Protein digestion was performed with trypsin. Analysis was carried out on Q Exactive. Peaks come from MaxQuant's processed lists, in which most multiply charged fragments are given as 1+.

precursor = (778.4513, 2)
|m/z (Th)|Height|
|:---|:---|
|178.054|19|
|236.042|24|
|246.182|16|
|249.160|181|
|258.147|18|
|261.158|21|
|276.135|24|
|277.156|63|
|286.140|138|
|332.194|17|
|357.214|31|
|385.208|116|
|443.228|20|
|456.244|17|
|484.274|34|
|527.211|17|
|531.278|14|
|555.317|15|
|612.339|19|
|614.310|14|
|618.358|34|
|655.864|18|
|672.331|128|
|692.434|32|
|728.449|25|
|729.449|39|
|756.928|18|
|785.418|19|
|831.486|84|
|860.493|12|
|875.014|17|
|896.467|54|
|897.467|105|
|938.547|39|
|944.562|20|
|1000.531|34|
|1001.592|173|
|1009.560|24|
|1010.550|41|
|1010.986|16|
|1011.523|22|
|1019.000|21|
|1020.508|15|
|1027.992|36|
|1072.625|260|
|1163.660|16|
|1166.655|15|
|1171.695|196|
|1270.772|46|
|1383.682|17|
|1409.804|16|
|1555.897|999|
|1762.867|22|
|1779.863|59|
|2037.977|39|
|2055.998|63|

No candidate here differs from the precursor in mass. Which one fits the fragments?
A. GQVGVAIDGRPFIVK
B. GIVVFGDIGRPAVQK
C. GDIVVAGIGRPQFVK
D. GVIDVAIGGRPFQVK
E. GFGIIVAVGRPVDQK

GDIVVAGIGRPQFVK, option C. How many b and y ions does each candidate match? 3 for A, 1 for B, 18 for C, 12 for D and 1 for E.

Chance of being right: 0.99
Peaks accounted for: 246.182 is y2 | 618.358 is y5 | 831.486 is y7 | 944.562 is y8 | 1001.592 is y9 | 1072.625 is y10 | 1171.695 is y11 | 1270.772 is y12 | 692.434 is y13^2+ | 286.140 is b3 | 385.208 is b4 | 484.274 is b5 | 555.317 is b6 | 612.339 is b7 | 938.547 is b10 | 1163.660 is b12 | 655.864 is b13^2+ | 1409.804 is b14 | 258.147 is a3 | 357.214 is a4 | 1555.897 is p